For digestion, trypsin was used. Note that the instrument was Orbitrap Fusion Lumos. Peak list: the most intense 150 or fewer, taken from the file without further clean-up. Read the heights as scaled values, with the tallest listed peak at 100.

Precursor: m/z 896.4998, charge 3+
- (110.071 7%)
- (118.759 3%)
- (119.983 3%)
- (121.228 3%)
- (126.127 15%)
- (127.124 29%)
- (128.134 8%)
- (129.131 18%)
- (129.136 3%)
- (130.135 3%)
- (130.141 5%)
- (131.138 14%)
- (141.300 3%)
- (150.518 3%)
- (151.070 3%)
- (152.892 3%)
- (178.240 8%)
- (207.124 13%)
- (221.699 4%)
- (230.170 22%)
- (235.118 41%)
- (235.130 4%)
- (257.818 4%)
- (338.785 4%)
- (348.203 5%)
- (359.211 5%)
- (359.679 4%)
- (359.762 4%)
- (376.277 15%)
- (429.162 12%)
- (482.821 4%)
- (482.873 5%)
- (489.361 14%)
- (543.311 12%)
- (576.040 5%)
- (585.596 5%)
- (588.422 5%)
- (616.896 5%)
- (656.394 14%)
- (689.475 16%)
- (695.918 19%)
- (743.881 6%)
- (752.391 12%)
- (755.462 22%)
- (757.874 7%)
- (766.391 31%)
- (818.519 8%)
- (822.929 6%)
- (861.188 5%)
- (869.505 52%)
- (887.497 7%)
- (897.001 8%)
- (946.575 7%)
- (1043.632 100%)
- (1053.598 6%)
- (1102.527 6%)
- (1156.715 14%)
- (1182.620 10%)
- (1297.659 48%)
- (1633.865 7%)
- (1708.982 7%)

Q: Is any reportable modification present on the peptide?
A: Yes, a TMT 6/10/11-plex tag on the N-terminus and a TMT 6/10/11-plex tag on K20.

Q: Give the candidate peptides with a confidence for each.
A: [TMT6plex]-QGQIVNPSEDPHLPQETVLK[TMT6plex] (secure)

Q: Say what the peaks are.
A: immonium H 110.07, reporter ion 126.13, reporter ion 127.12, reporter ion 128.13, reporter ion 129.13, reporter ion 129.14, reporter ion 130.14, reporter ion 130.14, reporter ion 131.14, internal-PH-CO 207.12, whole tag 230.17, internal-PH 235.12, internal-PHL 348.20, y1 376.28, internal-PSED 429.16, y2 489.36, b3 543.31, b4 656.39, y4 689.48, y10^2 695.92, b5 755.46, b12-NH3^2 757.87, b12^2 766.39, y5 818.52, b13^2 822.93, b6 869.51, y6 946.58, y7 1043.63, b8 1053.60, y8 1156.72, b10 1297.66

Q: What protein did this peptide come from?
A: 2-oxoisovalerate dehydrogenase subunit alpha (TMEM91, A0ABI7XAC1), residues 184 to 203.

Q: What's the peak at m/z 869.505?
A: The signal at m/z 869.505 is annotated b6: the first 6 residues (QGQIVN), charge 1+.